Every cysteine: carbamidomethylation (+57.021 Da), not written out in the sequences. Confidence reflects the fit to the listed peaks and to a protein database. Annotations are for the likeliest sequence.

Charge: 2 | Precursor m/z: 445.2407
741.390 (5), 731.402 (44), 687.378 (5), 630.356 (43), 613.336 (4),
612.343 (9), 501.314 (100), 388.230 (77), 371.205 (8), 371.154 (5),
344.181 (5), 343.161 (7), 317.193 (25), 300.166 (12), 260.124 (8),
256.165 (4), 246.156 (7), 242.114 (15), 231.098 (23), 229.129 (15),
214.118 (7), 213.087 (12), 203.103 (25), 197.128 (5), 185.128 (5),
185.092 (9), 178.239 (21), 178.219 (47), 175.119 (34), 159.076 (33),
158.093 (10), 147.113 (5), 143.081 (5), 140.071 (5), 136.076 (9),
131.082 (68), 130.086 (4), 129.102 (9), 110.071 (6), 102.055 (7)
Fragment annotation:
175.12: y1 +R
246.16: y2 +A
317.19: y3 +A
388.23: y4 +A
501.31: y5 +L
630.36: y6 +E
731.40: y7 +T
159.08: b2 +SA
260.12: b3 +T
158.09: y1-17
229.13: y2-17
300.17: y3-17
371.21: y4-17
612.34: y6-18
613.34: y6-17
242.11: b3-18
371.15: b4-18
131.08: a2
143.08: AA internal
185.13: LA internal
203.10: TE-28 internal
213.09: TE-18 internal
214.12: AAA internal
231.10: TE internal
256.17: LAA internal
344.18: TEL internal
102.06: imm(E)
Peptide matches:
#1 SATELAAAR | 99%
Modified residues: none
Chemical formula: C36H64N12O14
Stretches of unproven order: S1-A2

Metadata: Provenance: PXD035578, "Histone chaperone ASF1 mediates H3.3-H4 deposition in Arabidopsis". Sample species: Arabidopsis thaliana. Sample details: strain: Col-0; method: IP-MS, 140 min gradient, Orbitrap. Digestion of the proteins employed trypsin. Fragmentation used: HCD.